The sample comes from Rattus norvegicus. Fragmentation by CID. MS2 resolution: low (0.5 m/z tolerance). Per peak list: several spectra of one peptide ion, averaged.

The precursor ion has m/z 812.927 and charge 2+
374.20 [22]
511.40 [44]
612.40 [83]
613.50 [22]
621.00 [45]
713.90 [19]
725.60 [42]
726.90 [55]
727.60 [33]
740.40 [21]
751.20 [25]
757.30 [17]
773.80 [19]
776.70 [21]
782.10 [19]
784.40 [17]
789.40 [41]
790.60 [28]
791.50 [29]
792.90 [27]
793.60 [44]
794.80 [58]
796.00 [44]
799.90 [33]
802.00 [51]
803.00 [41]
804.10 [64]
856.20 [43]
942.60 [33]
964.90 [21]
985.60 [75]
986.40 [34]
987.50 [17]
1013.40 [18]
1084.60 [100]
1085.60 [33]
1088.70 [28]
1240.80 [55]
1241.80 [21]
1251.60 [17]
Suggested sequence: GDLVGVVEMLTHQAR
ID confidence: firm, 99%
Modifications: none
Formula: C69H117N21O22S
Theoretical neutral mass: 1623.8403 Da
Intensity explained: 51%
Cleavages seen: 9 of 14
From protein: Patatin-like phospholipase domain-containing protein 7 (Pnpla7, Q5BK26)
Residues: 660-674
Taxon: Rattus norvegicus
Assignments:
374.20 [22] "y3"
511.40 [44] "y4"
612.40 [83] "y5"
613.50 [22] "y5 M+1"
621.00 [45] "y11++"
713.90 [19] "unassigned"
725.60 [42] "y6"
726.90 [55] "y13++"
727.60 [33] "unassigned"
740.40 [21] "unassigned"
751.20 [25] "unassigned"
757.30 [17] "unassigned"
773.80 [19] "unassigned"
776.70 [21] "unassigned"
782.10 [19] "unassigned"
784.40 [17] "y14++"
789.40 [41] "unassigned"
790.60 [28] "unassigned"
791.50 [29] "unassigned"
792.90 [27] "unassigned"
793.60 [44] "unassigned"
794.80 [58] "unassigned"
796.00 [44] "unassigned"
799.90 [33] "unassigned"
802.00 [51] "unassigned"
803.00 [41] "unassigned"
804.10 [64] "p-H2O++"
856.20 [43] "unassigned"
942.60 [33] "unassigned"
964.90 [21] "unassigned"
985.60 [75] "y8"
986.40 [34] "y8 M+1"
987.50 [17] "unassigned"
1013.40 [18] "b10"
1084.60 [100] "y9"
1085.60 [33] "y9 M+1"
1088.70 [28] "unassigned"
1240.80 [55] "y11"
1241.80 [21] "y11 M+1"
1251.60 [17] "b12"